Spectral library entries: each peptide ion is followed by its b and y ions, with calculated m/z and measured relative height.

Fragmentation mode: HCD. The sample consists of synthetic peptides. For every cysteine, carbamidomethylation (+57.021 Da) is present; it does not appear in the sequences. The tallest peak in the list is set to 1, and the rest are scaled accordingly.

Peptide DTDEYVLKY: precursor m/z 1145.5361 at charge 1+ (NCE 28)
217.082	0.037 [b2]
310.176	0.258 [y2]
332.109	0.081 [b3]
423.260	0.284 [y3]
461.151	0.511 [b4]
522.329	0.155 [y4]
624.215	1.000 [b5]
685.392	0.112 [y5]
723.283	0.935 [b6]
814.435	0.101 [y6]
836.367	0.279 [b7]
929.461	0.017 [y7]
964.462	0.030 [b8]
1030.509	0.069 [y8]

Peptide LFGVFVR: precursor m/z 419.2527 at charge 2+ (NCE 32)
175.119	0.110 [y1]
261.160	0.073 [b2]
274.187	0.016 [y2]
318.181	0.051 [b3]
421.256	0.124 [y3]
520.324	0.063 [y4]
577.346	1.000 [y5]
724.414	0.389 [y6]

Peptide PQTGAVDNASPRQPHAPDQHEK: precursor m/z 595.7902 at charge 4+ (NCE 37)
147.113	0.168 [y1]
226.119	0.817 [b2]
276.155	0.133 [y2]
327.166	0.166 [b3]
377.180	0.252 [y6²⁺]
384.188	0.048 [b4]
412.698	0.036 [y7²⁺]
413.214	0.323 [y3]
455.225	0.189 [b5]
519.590	0.031 [b15³⁺]
541.273	0.290 [y4]
543.269	0.028 [b16³⁺]
554.293	0.116 [b6]
571.280	0.064 [y15³⁺]
597.797	0.045 [b12²⁺]
656.300	0.155 [y5]
661.826	0.195 [b13²⁺]
666.324	0.106 [y18³⁺]
669.320	0.158 [b7]
685.331	0.049 [y19³⁺]
720.361	0.248 [y12²⁺]
753.353	1.000 [y6]
763.877	0.225 [y13²⁺]
778.882	0.039 [b15²⁺]
783.363	0.139 [b8]
799.395	0.176 [y14²⁺]
824.390	0.328 [y7]
856.417	0.257 [y15²⁺]
913.930	0.328 [y16²⁺]
961.449	0.047 [y8]
963.464	0.161 [y17²⁺]
998.983	0.043 [y18²⁺]
1027.494	0.084 [y19²⁺]
1058.501	0.070 [y9]

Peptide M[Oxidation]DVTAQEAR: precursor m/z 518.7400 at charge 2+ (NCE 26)
175.119	0.031 [y1]
246.156	0.051 [y2]
263.070	0.357 [b2]
338.175	0.009 [y6²⁺]
362.138	0.526 [b3]
375.199	0.088 [y3]
463.186	0.083 [b4]
503.257	0.153 [y4]
534.223	0.011 [b5]
574.294	0.306 [y5]
675.342	1.000 [y6]
774.410	0.236 [y7]
889.437	0.091 [y8]

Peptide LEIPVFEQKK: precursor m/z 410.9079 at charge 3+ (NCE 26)
147.113	0.040 [y1]
243.134	0.289 [b2]
275.208	0.011 [y2]
356.218	0.032 [b3]
389.727	0.016 [y6²⁺]
403.266	0.024 [y3]
438.253	1.000 [y7²⁺]
453.271	0.039 [b4]
494.795	0.361 [y8²⁺]
532.309	0.049 [y4]
552.339	0.031 [b5]
559.316	0.120 [y9²⁺]
679.377	0.190 [y5]
778.446	0.069 [y6]
875.499	0.187 [y7]

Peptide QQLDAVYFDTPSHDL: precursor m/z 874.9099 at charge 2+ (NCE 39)
247.129	0.037 [y2]
257.124	0.345 [b2]
370.208	0.082 [b3]
384.188	1.000 [y3]
471.220	0.267 [y4]
568.273	0.829 [y5]
669.320	0.274 [y6]
784.347	0.076 [y7]
931.416	0.087 [y8]
1094.479	0.065 [y9]

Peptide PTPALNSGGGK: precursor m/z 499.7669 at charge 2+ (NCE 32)
147.113	0.223 [y1]
199.108	0.403 [b2]
204.134	0.029 [y2]
400.717	0.934 [y9²⁺]
405.209	0.079 [y5]
451.241	0.133 [y10²⁺]
519.252	0.131 [y6]
632.336	0.248 [y7]
703.373	0.265 [y8]
800.426	1.000 [y9]
901.474	0.130 [y10]

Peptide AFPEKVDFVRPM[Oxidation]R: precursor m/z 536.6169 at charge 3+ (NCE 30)
175.119	0.048 [y1]
219.113	0.142 [b2]
316.166	0.004 [b3]
411.226	0.153 [y6²⁺]
419.207	0.016 [y3]
468.740	0.035 [y7²⁺]
518.274	0.114 [y8²⁺]
573.303	0.006 [b5]
575.308	0.005 [y4]
582.321	0.316 [y9²⁺]
646.843	0.262 [y10²⁺]
672.372	0.005 [b6]
695.369	1.000 [y11²⁺]
787.398	0.006 [b7]
821.445	0.011 [y6]
936.472	0.005 [y7]

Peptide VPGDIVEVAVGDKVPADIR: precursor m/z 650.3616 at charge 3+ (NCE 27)
175.119	0.133 [y1]
197.128	0.216 [b2]
288.203	1.000 [y2]
369.177	0.098 [b4]
482.261	0.117 [b5]
535.304	0.102 [y10²⁺]
571.320	0.685 [y5]
640.348	0.110 [b13²⁺]
670.388	0.120 [y6]
684.878	0.126 [y13²⁺]
689.882	0.319 [b14²⁺]
734.412	0.361 [y14²⁺]
790.954	0.158 [y15²⁺]
809.440	0.124 [b8]
831.441	0.384 [b17²⁺]
848.467	0.143 [y16²⁺]
876.978	0.997 [y17²⁺]
880.477	0.180 [b9]
925.505	0.432 [y18²⁺]
970.532	0.137 [y9]

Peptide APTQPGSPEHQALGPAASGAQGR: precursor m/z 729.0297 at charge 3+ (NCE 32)
169.097	0.255 [b2]
175.119	0.049 [y1]
270.145	0.122 [b3]
398.203	0.244 [b4]
407.712	0.129 [y9²⁺]
488.258	0.073 [y5]
501.736	0.077 [b10²⁺]
565.765	0.229 [b11²⁺]
575.290	0.189 [y6]
601.283	0.157 [b12²⁺]
646.327	0.169 [y7]
657.826	0.051 [b13²⁺]
660.842	0.091 [y14²⁺]
686.336	0.036 [b14²⁺]
717.364	0.093 [y8]
773.890	0.191 [y16²⁺]
814.417	0.464 [y9]
817.406	0.056 [y17²⁺]
845.916	0.067 [y18²⁺]
865.405	0.068 [b9]
871.438	0.711 [y10]
894.443	1.000 [y19²⁺]
958.472	0.037 [y20²⁺]
984.522	0.301 [y11]
1002.464	0.060 [b10]
1008.996	0.079 [y21²⁺]
1055.559	0.316 [y12]
1183.618	0.108 [y13]
1320.677	0.041 [y14]

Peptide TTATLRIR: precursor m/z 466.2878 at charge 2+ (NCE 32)
175.119	1.000 [y1]
203.103	0.353 [b2]
288.203	0.152 [y2]
365.240	0.193 [y6²⁺]
415.764	0.427 [y7²⁺]
557.388	0.085 [y4]
644.373	0.344 [b6]
658.436	0.196 [y5]
729.473	0.502 [y6]
757.457	0.141 [b7]
830.521	0.073 [y7]

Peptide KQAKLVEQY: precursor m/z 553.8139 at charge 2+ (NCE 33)
182.081	1.000 [y1]
257.161	0.170 [b2]
310.140	0.323 [y2]
328.198	0.314 [b3]
334.726	0.059 [b6²⁺]
399.248	0.179 [b7²⁺]
439.182	0.090 [y3]
456.293	0.328 [b4]
463.277	0.366 [b8²⁺]
569.377	0.273 [b5]
668.445	0.580 [b6]
797.488	0.749 [b7]
850.467	0.531 [y7]
925.547	0.240 [b8]
978.525	0.306 [y8]

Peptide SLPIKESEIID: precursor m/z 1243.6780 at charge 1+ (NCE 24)
668.398	0.168 [b6]
755.430	0.078 [b7]
833.425	0.155 [y7]
884.472	0.273 [b8]
997.556	0.877 [b9]
1043.562	0.316 [y9]
1110.641	1.000 [b10]